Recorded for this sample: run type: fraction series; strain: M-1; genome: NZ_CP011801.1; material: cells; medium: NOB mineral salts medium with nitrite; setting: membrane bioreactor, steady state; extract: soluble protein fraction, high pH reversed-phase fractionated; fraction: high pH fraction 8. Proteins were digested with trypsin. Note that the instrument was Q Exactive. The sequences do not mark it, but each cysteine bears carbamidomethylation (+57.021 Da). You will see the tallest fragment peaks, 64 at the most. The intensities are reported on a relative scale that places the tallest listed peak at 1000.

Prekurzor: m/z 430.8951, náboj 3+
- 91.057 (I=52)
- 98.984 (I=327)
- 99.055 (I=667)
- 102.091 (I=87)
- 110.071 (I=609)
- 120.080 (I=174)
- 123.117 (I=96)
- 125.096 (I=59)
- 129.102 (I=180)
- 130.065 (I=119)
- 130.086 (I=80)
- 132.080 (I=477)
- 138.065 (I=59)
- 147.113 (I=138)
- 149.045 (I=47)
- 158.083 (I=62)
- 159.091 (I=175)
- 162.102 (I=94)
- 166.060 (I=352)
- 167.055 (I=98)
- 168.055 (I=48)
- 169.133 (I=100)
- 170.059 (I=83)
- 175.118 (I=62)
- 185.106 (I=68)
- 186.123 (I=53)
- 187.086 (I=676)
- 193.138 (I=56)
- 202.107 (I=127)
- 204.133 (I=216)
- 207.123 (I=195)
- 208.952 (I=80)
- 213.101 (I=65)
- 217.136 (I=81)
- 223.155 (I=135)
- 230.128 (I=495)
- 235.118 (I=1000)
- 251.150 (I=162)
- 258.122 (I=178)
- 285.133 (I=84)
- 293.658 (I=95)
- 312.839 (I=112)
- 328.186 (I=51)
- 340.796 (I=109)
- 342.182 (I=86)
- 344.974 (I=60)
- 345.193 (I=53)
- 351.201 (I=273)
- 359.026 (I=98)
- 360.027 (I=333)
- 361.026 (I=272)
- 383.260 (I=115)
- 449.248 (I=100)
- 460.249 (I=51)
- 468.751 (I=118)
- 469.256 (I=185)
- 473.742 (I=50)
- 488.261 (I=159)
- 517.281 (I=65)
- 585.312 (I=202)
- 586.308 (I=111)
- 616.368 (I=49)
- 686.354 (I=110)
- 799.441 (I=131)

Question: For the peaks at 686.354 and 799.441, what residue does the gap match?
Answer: The spacing of 113.087 matches leucine or isoleucine (L/I), whose residue mass is 113.084.

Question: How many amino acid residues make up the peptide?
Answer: 11 residues.

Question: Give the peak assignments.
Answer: 147.113 y1+ +K; 204.133 y2+ +G; 351.201 y3+ +F; 488.261 y4+ +H; 585.312 y5+ +P; 686.354 y6+ +T; 799.441 y7+ +L; 468.751 y8++ +H; 312.839 y8+++; 517.281 y9++ +P; 258.122 b2+ +AW; 129.102 y1-H2O+; 130.086 y1-NH3+; 186.123 y2-H2O+; 230.128 a2+; 449.248 int(PHLT); 110.071 imm(H); 120.080 imm(F); 159.091 imm(W)

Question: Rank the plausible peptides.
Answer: AWPHLTPHFGK (prob. 0.98)